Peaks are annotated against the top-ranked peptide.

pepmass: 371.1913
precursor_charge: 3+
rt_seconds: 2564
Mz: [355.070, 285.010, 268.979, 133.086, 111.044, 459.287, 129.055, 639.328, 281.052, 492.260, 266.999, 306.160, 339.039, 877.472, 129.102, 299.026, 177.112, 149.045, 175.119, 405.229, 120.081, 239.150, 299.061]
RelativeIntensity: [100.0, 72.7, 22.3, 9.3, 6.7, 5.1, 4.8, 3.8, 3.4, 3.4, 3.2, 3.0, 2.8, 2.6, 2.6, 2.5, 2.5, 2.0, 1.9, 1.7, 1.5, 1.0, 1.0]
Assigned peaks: 175.119 -> y1 | 306.160 -> y2 | 405.229 -> y3 | 492.260 -> y4 | 639.328 -> y5 | 877.472 -> y7-H2O | 120.081 -> immonium F
Candidate: DTQKFSVMR (probable, 90%)
Modifications: none; Monoisotopic mass: 1110.5492 Da; Error: +2.6 ppm; Matched intensity: 7%; Backbone bonds with an ion: 5 of 8; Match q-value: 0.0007; From protein: DNA replication licensing factor MCM2 (MCM2, P49736); Residues: 804-812; Taxon: Homo sapiens; Observed mass: 1110.552 Da; Order taken from the database: D1-K4

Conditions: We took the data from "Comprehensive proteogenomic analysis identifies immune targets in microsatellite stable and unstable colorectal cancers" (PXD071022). The sample was taken from Homo sapiens. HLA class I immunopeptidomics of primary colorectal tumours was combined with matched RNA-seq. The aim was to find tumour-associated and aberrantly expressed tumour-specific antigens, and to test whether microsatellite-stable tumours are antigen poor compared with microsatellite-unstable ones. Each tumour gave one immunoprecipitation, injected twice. Sample conditions: material: primary tumor tissue (colon); clinical group: colorectal adenocarcinoma; extract: HLA class I peptides (W6/32 immunoprecipitation). No protease was added before measurement. Note that the instrument was Orbitrap Ascend.